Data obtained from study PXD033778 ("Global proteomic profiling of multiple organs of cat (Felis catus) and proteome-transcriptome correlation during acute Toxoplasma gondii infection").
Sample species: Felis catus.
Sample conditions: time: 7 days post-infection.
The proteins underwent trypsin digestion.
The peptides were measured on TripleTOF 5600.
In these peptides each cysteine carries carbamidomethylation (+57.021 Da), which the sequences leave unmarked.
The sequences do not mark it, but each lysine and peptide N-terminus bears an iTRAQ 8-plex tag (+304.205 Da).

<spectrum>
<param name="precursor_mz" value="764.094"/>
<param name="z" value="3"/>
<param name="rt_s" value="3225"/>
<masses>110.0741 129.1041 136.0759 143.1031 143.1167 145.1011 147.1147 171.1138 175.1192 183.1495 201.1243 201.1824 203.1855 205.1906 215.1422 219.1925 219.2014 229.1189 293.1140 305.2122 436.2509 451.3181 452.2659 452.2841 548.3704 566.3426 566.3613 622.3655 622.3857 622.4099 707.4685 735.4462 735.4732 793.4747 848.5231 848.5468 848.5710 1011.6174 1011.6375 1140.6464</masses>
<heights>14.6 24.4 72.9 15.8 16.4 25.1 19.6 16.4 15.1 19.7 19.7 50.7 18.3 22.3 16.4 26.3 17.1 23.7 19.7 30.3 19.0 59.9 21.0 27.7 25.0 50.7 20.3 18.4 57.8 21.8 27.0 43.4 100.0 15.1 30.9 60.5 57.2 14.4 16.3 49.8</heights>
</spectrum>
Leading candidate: FLGLLYEVEENIDK - 0.99
Elemental formula: C92[13C]14H168N22[15N]2O31
Intensity explained: 52%
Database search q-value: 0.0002
Protein: RAN binding protein 2 (RANBP2, A0ABI7W1R7)
Taxon: Felis catus
Precursor neutral mass: 2289.260 Da
Assignments: b4 = 735.4732, Y immonium = 136.0759, b5 = 848.5468, y1 = 451.3181, b3 = 622.3857, y2 = 566.3426, b7 = 1140.6464, whole tag = 305.2122, b1 = 452.2841, int(EV) = 229.1189, int(EV-28) = 201.1243, int(YE) = 293.1140, int(LG-28) = 143.1167, int(LG) = 171.1138, y4 = 793.4747, b6 = 1011.6174